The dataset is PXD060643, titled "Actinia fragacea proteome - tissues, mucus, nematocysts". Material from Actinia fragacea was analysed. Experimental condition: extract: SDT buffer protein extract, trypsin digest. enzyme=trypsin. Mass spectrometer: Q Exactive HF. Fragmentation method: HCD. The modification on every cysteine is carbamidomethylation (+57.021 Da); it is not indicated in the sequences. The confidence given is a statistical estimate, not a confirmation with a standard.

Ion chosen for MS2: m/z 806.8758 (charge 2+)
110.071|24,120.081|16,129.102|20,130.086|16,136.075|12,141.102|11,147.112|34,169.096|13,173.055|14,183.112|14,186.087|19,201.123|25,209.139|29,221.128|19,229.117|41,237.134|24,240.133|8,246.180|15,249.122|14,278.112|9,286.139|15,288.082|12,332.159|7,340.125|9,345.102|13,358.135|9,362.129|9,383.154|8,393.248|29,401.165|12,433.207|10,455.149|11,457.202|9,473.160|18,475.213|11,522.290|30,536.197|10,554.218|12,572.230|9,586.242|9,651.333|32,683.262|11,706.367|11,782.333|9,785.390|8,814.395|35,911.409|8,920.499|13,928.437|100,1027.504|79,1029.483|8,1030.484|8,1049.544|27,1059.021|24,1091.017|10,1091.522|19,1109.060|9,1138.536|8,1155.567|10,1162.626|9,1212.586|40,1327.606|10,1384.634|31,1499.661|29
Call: IDGDGQVNYEEFVK
Confidence: confident
PTMs: none
Molecular formula: C71H105N17O26
Calculated mass: 1611.7417 Da
Error: -2.9 ppm
Bond coverage: 13 of 13
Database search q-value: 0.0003
From protein: Calmodulin-like protein 12 (LOC116309061, A0A6P8J6M5)
Residues: 429-442
Observed mass: 1611.737 Da
Interpreted peaks:
110.071|24 "n/a",120.081|16 "Imm-F",129.102|20 "y1-H2O+",130.086|16 "y1-NH3+",136.075|12 "Imm-Y",141.102|11 "n/a",147.112|34 "y1+",169.096|13 "n/a",173.055|14 "internal-DG",183.112|14 "n/a",186.087|19 "internal-GQ",201.123|25 "a2+",209.139|29 "n/a",221.128|19 "n/a",229.117|41 "b2+",237.134|24 "n/a",240.133|8 "n/a",246.180|15 "y2+",249.122|14 "n/a",278.112|9 "internal-NY",286.139|15 "b3+",288.082|12 "internal-DGD",332.159|7 "n/a",340.125|9 "n/a",345.102|13 "internal-DGDG",358.135|9 "internal-GDGQ",362.129|9 "n/a",383.154|8 "b4-H2O+",393.248|29 "y3+",401.165|12 "b4+",433.207|10 "n/a",455.149|11 "n/a",457.202|9 "n/a",473.160|18 "n/a",475.213|11 "n/a",522.290|30 "y4+",536.197|10 "internal-NYEE",554.218|12 "n/a",572.230|9 "n/a",586.242|9 "b6+",651.333|32 "y5+",683.262|11 "n/a",706.367|11 "n/a",782.333|9 "b8-NH3+",785.390|8 "n/a",814.395|35 "y6+",911.409|8 "y7-NH3+",920.499|13 "n/a",928.437|100 "y7+",1027.504|79 "y8+",1029.483|8 "n/a",1030.484|8 "n/a",1049.544|27 "n/a",1059.021|24 "n/a",1091.017|10 "n/a",1091.522|19 "n/a",1109.060|9 "n/a",1138.536|8 "y9-NH3+",1155.567|10 "y9+",1162.626|9 "n/a",1212.586|40 "y10+",1327.606|10 "y11+",1384.634|31 "y12+",1499.661|29 "y13+"